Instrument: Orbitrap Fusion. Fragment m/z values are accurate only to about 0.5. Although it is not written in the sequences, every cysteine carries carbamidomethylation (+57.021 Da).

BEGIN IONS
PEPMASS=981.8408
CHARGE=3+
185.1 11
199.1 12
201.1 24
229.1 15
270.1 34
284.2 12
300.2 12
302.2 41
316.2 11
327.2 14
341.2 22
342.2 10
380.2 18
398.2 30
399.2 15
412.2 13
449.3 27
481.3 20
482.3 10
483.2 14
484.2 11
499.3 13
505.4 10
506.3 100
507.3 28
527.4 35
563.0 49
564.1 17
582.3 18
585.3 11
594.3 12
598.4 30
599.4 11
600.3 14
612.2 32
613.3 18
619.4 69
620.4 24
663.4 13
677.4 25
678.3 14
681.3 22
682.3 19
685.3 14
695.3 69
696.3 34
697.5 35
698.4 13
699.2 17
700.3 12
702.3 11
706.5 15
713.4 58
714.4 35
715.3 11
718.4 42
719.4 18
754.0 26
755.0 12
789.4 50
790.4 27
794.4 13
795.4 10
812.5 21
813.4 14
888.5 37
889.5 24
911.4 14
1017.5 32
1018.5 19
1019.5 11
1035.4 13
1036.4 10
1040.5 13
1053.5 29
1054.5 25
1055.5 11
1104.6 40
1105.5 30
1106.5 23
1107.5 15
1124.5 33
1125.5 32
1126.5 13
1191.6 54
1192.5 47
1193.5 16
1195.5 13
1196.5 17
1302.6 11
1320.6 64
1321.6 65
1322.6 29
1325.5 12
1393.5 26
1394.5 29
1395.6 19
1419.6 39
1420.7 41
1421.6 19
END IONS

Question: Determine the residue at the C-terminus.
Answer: Lysine (K).

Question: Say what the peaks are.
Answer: y2 +FK[Label:13C(6)15N(2)] = 302.2, y3 +F = 449.3, y4 +G = 506.3, y5 +I = 619.4, y6 +V = 718.4, y7 +A = 789.4, y8 +V = 888.5, y9 +E = 1017.5, y10 +S = 1104.6, y11 +S = 1191.6, y12 +E = 1320.6, y13 +V = 1419.6, b4 = 327.2, b5 +A = 398.2, b6 +T = 499.3, b7 +T = 600.3, b8 +L = 713.4, b12 = 1053.5, b13 +A = 1124.5, b14 +A = 1195.5, b16²⁺ +ES = 706.5, b18²⁺ +LV = 812.5, b28²⁺ = 1321.6, y2-H2O = 284.2, b6-H2O = 481.3, b7-H2O = 582.3, b8-H2O = 695.3, b12-H2O = 1035.4, b16-H2O²⁺ = 697.5, b17-H2O²⁺ = 754.0, b20-H2O²⁺ = 911.4, a8 = 685.3, y4 iso1 = 507.3, y5 iso1 = 620.4, b8-H2O iso1 = 696.3, b8 iso1 = 714.4, y6 iso1 = 719.4, y7 iso1 = 790.4, y8 iso1 = 889.5, y9 iso1 = 1018.5, b12-H2O iso1 = 1036.4, y10 iso1 = 1105.5, y11 iso1 = 1192.5, y13 iso1 = 1420.7

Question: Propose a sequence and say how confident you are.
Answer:
- TGPAATTLPDGAAAESLVESSEVAVIGFFK[Label:13C(6)15N(2)] (0.99)

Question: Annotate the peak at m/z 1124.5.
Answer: m/z 1124.5, ion b13, the first 13 residues (TGPAATTLPDGAA), charge 1+.